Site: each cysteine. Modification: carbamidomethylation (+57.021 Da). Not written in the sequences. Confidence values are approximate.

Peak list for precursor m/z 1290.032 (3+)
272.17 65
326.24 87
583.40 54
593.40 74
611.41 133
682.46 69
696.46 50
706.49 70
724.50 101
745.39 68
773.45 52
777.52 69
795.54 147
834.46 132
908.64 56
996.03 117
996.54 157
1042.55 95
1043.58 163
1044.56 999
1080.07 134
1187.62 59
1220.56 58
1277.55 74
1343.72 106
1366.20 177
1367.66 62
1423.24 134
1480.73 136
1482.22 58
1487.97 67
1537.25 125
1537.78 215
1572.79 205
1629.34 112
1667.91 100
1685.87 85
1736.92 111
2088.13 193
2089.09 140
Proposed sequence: LVLATLLALDNPNFDVAPPPEPQVPEKTDTGVLVER
Conf.: fairly confident
Modifications: none
Formula: C175H283N43O55
Calculated mass: 3867.0670 Da
Matched intensity: 64%
Cleavages seen: 14 of 35
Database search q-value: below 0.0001
Order not fixed by the main ion series: L1-L3, A4-T5, P12-V16, P19-E21, P22-V24, P25-D29, T30-R36
Fragment matches:
b3+	326.24
b6-H2O+	593.40
b6+	611.41
b7-H2O+	706.49
b7+	724.50
y7+	773.45
b8-H2O+	777.52
b8+	795.54
y15++	834.46
y18++	996.03
y19++	1044.56
y20++	1080.07
y12+	1343.72
y25++	1366.20
y26++	1423.24
y27++	1480.73
y28++	1537.25
y29++	1572.79
y30++	1629.34
y15+	1667.91
y31++	1685.87

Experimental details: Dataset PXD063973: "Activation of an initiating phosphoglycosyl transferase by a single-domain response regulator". The sample derives from Myxococcus xanthus DK 1622. Experimental condition: strain: DK1622 background; material: cells. Enzyme used for proteolysis: trypsin. Acquisition details: instrument Orbitrap Exploris 480, fragmentation HCD.